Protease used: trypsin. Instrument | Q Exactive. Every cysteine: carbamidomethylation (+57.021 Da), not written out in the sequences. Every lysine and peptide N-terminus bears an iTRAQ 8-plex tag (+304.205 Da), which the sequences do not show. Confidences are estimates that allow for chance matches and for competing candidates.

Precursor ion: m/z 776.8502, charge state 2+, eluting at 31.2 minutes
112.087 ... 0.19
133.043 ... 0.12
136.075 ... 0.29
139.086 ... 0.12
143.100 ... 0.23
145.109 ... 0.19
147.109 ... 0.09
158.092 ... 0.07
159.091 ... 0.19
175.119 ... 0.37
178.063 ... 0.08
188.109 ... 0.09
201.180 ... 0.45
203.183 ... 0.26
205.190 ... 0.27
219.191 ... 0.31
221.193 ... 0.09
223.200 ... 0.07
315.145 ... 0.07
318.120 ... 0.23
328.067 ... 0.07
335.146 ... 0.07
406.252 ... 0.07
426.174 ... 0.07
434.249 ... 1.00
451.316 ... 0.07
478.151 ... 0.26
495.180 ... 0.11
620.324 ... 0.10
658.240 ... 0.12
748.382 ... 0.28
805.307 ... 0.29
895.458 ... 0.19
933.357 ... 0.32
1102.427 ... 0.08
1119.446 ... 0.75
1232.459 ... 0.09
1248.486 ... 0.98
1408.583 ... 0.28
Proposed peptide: EWQFYCCR
Confidence in the match: near certain, 99%
Mods: only the fixed ones
Precursor mass error: -3.0 ppm
Intensity explained: 58%
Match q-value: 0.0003
Precursor neutral mass: 1551.686 Da
Peak assignments: Imm-R-17 (112.087), Imm-C(cam) (133.043), Imm-Y (136.075), y1-17 (158.092), Imm-W (159.091), y1 (175.119), int(WQ) (315.145), y2-17 (318.120), y2 (335.146), a1 (406.252), b1 (434.249), y3-17 (478.151), y3 (495.180), b2 (620.324), y4 (658.240), b3 (748.382), y5 (805.307), b4 (895.458), y6 (933.357), y7-17 (1102.427), y7 (1119.446)